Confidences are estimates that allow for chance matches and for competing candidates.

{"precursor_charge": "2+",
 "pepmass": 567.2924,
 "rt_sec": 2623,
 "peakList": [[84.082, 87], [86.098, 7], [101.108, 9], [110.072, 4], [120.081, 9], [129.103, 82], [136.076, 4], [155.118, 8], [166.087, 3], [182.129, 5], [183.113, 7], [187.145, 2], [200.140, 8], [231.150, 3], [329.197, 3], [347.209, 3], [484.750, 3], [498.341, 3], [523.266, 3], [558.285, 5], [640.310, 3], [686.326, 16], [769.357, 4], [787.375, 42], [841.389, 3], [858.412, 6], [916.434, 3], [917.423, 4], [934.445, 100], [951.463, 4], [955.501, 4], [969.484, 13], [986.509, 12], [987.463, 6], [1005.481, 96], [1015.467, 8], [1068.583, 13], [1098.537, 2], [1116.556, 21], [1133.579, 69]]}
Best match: KAFTYRSNF (99%)
Chemical formula: C53H76N14O14; Calculated monoisotopic mass: 1132.5665 Da; Bond coverage: 6 of 8; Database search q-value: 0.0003; From protein: Zinc finger protein 460 (ZNF460, Q14592); Taxon: Homo sapiens; Stretches of unproven order: R6-N8
Ion assignments:
- 84.082: imm(K-NH3)
- 101.108: a1
- 120.081: imm(F)
- 136.076: imm(Y)
- 166.087: y1
- 182.129: b2-H2O
- 183.113: b2-NH3
- 200.140: b2
- 329.197: b3-H2O
- 347.209: b3
- 484.750: b8++
- 523.266: y4
- 558.285: precursor-H2O++
- 686.326: y5
- 787.375: y6
- 916.434: y7-H2O
- 917.423: y7-NH3
- 934.445: y7
- 951.463: b8-NH3
- 987.463: y8-H2O
- 1005.481: y8
- 1133.579: precursor

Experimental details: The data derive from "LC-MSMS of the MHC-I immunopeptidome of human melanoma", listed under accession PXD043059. Sample: Homo sapiens. Enzyme: none (no digestion step). Which instrument? orbitrap.